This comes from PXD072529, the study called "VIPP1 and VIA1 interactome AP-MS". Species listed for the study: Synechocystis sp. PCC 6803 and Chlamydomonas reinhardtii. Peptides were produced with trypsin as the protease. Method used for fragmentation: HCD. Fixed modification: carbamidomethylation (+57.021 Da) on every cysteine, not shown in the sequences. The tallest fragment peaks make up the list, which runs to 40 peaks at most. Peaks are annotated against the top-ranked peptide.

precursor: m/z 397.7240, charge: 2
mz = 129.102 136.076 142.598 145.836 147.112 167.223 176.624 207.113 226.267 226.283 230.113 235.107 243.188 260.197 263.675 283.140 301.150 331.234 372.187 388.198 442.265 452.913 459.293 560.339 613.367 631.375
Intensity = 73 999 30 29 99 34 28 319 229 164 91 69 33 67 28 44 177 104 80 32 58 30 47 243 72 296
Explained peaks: y(1) = 147.112, y(2) = 260.197, y(3) = 331.234, y(4) = 459.293, y(5) = 560.339, y(6) = 631.375, b(2) = 235.107, y(1)-H2O = 129.102, y(4)-NH3 = 442.265, y(6)-H2O = 613.367, a(2) = 207.113, TQ internal = 230.113, ATQ-H2O internal = 283.140, ATQ internal = 301.150, ATQA internal = 372.187, Y immonium = 136.076
Proposed sequence: YATQALK
Confidence in the match: 99%
Modifications: none
Formula: C36H59N9O11
Error: +0.1 ppm
Matched intensity: 82%
Bonds covered: 6 of 6
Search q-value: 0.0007
Species: Chlamydomonas reinhardtii